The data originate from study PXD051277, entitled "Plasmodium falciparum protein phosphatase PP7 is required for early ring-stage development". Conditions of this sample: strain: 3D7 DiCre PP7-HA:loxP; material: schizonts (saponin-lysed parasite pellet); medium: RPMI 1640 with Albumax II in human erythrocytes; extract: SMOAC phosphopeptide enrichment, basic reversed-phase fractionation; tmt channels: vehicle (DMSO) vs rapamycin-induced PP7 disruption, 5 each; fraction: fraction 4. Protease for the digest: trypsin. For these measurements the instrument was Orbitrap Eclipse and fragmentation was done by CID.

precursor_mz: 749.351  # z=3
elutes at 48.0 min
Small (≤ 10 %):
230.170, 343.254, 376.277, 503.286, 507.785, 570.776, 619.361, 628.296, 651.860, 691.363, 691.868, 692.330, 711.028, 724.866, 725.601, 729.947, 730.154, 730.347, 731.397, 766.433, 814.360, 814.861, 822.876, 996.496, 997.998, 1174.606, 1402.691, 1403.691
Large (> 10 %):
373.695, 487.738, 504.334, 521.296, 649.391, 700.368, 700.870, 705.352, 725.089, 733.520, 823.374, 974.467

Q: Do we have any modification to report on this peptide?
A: The answer is yes: a TMT 6/10/11-plex tag on the N-terminus, phosphorylation on S8 and a TMT 6/10/11-plex tag on K14.

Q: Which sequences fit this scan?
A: [TMT6plex]-RNMDNNPS[Phospho]NQFDQK[TMT6plex] (99%)

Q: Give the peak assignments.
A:
373.695: b4++
504.334: y2+
487.738: b6++
974.467: b6+
822.876: b12-H3PO4++
1403.691: y10-H3PO4+ isotope
376.277: y1+
1402.691: y10-H3PO4+
570.776: b8-H3PO4++
619.361: y3+
766.433: y4+
230.170: intact tag
1174.606: y8-H3PO4+

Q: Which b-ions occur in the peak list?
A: b4 and b6.

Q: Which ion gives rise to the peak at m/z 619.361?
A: Ion: y3+. m/z: 619.361. Corresponds to the last 3 residues (DQK), charge 1+.